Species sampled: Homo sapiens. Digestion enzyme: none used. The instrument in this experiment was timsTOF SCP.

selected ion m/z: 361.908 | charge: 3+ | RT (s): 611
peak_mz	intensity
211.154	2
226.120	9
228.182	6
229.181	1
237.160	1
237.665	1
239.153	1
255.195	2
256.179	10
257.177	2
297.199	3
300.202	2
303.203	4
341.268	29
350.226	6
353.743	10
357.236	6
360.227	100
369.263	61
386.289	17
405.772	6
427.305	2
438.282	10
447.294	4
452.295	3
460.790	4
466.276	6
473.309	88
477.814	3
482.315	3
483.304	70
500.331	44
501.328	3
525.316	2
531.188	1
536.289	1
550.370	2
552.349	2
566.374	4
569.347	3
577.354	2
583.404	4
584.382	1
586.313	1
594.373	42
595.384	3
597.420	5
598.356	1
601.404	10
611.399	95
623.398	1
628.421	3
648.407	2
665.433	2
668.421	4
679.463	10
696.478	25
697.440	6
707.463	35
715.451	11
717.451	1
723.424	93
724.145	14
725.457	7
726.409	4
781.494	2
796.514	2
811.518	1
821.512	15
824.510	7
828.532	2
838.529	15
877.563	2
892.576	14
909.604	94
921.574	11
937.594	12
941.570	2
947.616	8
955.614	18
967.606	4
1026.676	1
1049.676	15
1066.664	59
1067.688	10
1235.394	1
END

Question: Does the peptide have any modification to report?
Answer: No reportable modification.

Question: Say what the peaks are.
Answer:
303.203 y3 +GVK
360.227 y4 +G
473.309 y5 +L
237.160 y5^2+
601.404 y6 +K
715.451 y7 +N
828.532 y8 +L
256.179 b2 +RV
369.263 b3 +L
483.304 b4 +N
611.399 b5 +K
838.529 b8 +LGG
937.594 b9 +V
584.382 y6-NH3
239.153 b2-NH3
466.276 b4-NH3
594.373 b5-NH3
297.199 b5-H2O^2+
707.463 b6-NH3
353.743 b6-H2O^2+
821.512 b8-NH3
460.790 b9-NH3^2+
228.182 a2
341.268 a3
583.404 a5
909.604 a9
229.181 a2 iso1
595.384 b5-NH3 iso1

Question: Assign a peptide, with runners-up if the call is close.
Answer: RVLNKLGGVK, probability 0.99

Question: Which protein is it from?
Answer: Copper transport protein ATOX1 (ATOX1, O00244), residues 21 to 30.

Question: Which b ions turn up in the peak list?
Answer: b2, b3, b4, b5, b8 and b9.